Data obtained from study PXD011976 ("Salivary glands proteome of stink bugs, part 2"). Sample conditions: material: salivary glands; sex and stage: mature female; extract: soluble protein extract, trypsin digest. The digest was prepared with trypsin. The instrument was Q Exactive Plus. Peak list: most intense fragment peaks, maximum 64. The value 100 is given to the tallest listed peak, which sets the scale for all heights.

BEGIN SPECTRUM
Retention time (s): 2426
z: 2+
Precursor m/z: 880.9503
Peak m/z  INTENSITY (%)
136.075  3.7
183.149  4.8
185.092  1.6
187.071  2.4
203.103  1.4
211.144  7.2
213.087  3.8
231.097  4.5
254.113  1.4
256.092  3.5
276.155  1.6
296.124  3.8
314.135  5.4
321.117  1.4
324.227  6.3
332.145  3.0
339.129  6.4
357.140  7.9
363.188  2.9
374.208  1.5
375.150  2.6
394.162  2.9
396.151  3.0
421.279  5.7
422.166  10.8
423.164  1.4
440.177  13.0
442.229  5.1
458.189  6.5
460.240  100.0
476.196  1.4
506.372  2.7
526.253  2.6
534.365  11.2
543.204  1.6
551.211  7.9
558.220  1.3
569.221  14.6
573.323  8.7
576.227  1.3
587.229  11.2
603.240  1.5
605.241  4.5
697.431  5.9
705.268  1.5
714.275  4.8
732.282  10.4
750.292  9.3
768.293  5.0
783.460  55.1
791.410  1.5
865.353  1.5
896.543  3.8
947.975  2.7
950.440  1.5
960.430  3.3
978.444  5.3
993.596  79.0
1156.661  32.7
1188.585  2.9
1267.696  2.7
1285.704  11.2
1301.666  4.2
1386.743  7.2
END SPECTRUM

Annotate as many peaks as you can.
276.155 -> y2, 363.188 -> y3, 460.240 -> y4, 573.323 -> y5, 783.460 -> y7, 896.543 -> y8, 993.596 -> y9, 1156.661 -> y10, 1285.704 -> y11, 1386.743 -> y12, 187.071 -> b2, 375.150 -> b4, 476.196 -> b5, 605.241 -> b6, 865.353 -> b8, 978.444 -> b9, 1188.585 -> b11, 1301.666 -> b12, 442.229 -> y4-H2O, 1267.696 -> y11-H2O, 256.092 -> b3-H2O, 357.140 -> b4-H2O, 458.189 -> b5-H2O, 587.229 -> b6-H2O, 750.292 -> b7-H2O, 960.430 -> b9-H2O, 950.440 -> a9, 183.149 -> int PI-CO, 185.092 -> int PS, 203.103 -> int TT, 211.144 -> int PI, 213.087 -> int TE-H2O, 231.097 -> int TE, 296.124 -> int PSE-H2O, 314.135 -> int PSE, 324.227 -> int IPL, 332.145 -> int TTE, 374.208 -> int YPI, 394.162 -> int TEY, 421.279 -> int PIPL, 534.365 -> int PIPLI, 136.075 -> Y immonium

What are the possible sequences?
EGSTTEYPIPLIPSEK - 0.99